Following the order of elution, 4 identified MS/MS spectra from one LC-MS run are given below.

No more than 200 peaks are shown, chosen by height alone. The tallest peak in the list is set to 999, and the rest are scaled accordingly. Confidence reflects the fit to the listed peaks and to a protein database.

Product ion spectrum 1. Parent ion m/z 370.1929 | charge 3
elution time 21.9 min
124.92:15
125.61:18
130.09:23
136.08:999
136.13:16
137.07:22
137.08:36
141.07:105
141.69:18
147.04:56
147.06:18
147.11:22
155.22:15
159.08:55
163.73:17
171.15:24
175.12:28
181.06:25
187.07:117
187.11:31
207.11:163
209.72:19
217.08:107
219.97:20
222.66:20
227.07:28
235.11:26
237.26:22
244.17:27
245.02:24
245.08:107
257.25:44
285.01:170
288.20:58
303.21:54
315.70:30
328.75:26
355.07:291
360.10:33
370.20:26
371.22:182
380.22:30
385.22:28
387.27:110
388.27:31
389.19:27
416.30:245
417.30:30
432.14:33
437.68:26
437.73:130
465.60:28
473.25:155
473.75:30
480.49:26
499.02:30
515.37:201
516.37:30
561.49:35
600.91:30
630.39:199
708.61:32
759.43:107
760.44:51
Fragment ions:
  147.11 y1 +K
  303.21 y2 +R
  416.30 y3 +L
  515.37 y4 +V
  630.39 y5 +D
  315.70 y5++
  759.43 y6 +E
  380.22 y6++
  437.73 y7++ +D
  473.25 y8++ +A
  235.11 b2 +YA
  130.09 y1-NH3
  207.11 a2
  370.20 prec+++
  159.08 internal-AD-CO
  187.07 internal-AD
  217.08 internal-DE-CO
  227.07 internal-DE-H2O
  245.08 internal-DE
  360.10 internal-DED
  136.08 imm. Y
  137.08 imm. Y 13C
  417.30 y3 13C
  473.75 y8++ 13C
  516.37 y4 13C
  760.44 y6 13C
Top candidate: YADEDVLRK (confidence 99%)
Share of listed intensity explained: 64%; Observed mass: 1107.557 Da

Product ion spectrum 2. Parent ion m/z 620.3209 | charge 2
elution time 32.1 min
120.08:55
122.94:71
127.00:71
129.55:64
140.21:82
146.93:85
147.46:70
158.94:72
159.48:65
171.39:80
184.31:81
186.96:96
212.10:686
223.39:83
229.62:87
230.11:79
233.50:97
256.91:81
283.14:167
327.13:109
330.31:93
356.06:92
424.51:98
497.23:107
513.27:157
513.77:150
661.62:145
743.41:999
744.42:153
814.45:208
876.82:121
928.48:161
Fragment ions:
  743.41 y6
  814.45 y7 +A
  928.48 y8 +N
  513.27 y9++ +P
  497.23 b5
  283.14 internal-PNA
  327.13 internal-DPN
  513.77 y9++ 13C
Top candidate: VDPNAPLETQR (confidence 90%)
Share of listed intensity explained: 43%; Observed mass: 1238.627 Da

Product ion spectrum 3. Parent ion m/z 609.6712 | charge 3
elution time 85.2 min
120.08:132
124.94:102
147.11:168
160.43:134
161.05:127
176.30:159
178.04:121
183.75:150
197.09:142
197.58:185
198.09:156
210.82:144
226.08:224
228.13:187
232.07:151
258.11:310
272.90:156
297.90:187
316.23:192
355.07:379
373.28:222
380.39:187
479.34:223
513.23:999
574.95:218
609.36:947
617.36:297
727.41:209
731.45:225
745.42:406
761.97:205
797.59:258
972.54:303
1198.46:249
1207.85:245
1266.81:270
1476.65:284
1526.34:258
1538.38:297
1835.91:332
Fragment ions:
  147.11 y1 +K
  617.36 y6
  745.42 y7 +Q
  972.54 y9 +NI
  727.41 b8
Top candidate: TGLDAAVVQNIQQTLGAK (confidence 90%)
Share of listed intensity explained: 14%; Observed mass: 1825.992 Da

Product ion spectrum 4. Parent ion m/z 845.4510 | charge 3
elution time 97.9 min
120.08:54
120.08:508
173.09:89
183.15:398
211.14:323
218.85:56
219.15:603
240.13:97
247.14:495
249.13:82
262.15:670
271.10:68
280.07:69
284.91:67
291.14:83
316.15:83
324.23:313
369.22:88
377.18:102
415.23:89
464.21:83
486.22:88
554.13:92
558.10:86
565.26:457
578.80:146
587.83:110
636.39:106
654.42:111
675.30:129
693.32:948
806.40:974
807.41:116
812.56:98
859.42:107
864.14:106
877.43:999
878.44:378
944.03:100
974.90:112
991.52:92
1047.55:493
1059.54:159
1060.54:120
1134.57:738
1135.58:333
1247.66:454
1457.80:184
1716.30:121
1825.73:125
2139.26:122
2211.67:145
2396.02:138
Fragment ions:
  262.15 y2 +SR
  377.18 y3 +D
  464.21 y4 +S
  565.26 y5 +T
  693.32 y6 +Q
  806.40 y7 +I
  877.43 y8 +A
  1047.55 y10 +GL
  1134.57 y11 +S
  1247.66 y12 +L
  1457.80 y14 +PL
  247.14 b2 +VF
  675.30 y6-H2O
  859.42 y8-H2O
  1059.54 b10-H2O
  219.15 a2
  183.15 internal-PL-CO
  211.14 internal-PL
  316.15 internal-VDT
  324.23 internal-PLL
  120.08 imm. F
  807.41 y7 13C
  878.44 y8 13C
  1060.54 b10-H2O 13C
  1135.58 y11 13C
Top candidate: VFVDTDSVLTPLLSGLAIQTSDSR (confidence 99%)
Share of listed intensity explained: 79%; Observed mass: 2533.331 Da

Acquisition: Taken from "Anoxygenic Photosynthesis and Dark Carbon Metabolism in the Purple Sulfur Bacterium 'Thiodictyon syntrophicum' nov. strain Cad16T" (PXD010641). The sample material stems from Candidatus Thiodictyon syntrophicum str. Cad16. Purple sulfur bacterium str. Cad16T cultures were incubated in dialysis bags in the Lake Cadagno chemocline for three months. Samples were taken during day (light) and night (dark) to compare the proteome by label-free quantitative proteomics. Recorded for this sample: strain: Cad16T; genome: GCA_002813775.1; material: cells from in situ dialysis bag culture; medium: autotrophic Pfennig's medium II; setting: Lake Cadagno chemocline, in situ. Proteins were cut into peptides with trypsin. Measured on Q Exactive (HCD).